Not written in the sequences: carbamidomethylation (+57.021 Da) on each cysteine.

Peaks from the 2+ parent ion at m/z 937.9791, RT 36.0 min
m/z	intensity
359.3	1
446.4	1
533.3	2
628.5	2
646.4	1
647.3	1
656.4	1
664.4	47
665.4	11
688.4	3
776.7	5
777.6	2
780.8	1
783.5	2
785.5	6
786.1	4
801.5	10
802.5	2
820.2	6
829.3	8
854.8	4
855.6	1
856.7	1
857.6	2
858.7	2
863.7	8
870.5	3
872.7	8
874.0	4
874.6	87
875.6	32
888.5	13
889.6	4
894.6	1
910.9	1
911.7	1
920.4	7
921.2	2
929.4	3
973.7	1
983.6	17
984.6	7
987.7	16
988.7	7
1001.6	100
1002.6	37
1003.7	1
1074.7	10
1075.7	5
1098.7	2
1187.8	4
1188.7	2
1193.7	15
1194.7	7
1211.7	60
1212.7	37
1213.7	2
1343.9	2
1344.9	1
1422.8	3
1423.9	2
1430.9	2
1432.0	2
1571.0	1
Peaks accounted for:
* 664.4 = y6
* 777.6 = y7 +L
* 874.6 = y8 +P
* 987.7 = y9 +L
* 1074.7 = y10 +S
* 1187.8 = y11 +I
* 1430.9 = y13 +SR
* 688.4 = b6
* 801.5 = b7 +I
* 888.5 = b8 +S
* 1001.6 = b9 +L
* 1098.7 = b10 +P
* 1211.7 = b11 +L
* 1422.8 = b13 +PN
* 785.5 = b14^2+ +F
* 829.3 = b15^2+ +S
* 872.7 = b16^2+ +S
* 870.5 = b8-18
* 983.6 = b9-18
* 1193.7 = b11-18
* 665.4 = y6 M+1
* 802.5 = b7 M+1
* 875.6 = y8 M+1
* 889.6 = b8 M+1
* 988.7 = y9 M+1
* 1002.6 = b9 M+1
* 1075.7 = y10 M+1
* 1188.7 = y11 M+1
* 1212.7 = b11 M+1
* 1423.9 = b13 M+1
* 1432.0 = y13 M+1
Sequences that fit:
- EGEESRISLPLPNFSSL, 0.99
Chemical formula: C82H131N21O29 | Calculated mass: 1873.9422 Da | Precursor error: +0.8 ppm | Explained intensity: 86% | Cleavages seen: 11 of 16 | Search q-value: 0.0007 | Measured neutral mass: 1873.944 Da | Order not fixed by the main ion series: E1-E4, S5-R6, P12-N13

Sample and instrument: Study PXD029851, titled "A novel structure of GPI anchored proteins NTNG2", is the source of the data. The sample was prepared from Homo sapiens. Recorded for this sample: strain: Expi293F; material: purified protein from PI-PLC-released cell supernatant; genotype: transient expression of HA-NTNG2; extract: HA affinity purification, in-gel chymotrypsin digest. Digestion protease: chymotrypsin. Measured on LTQ Orbitrap Velos. Fragments were measured at unit resolution, so match them within 0.5 m/z.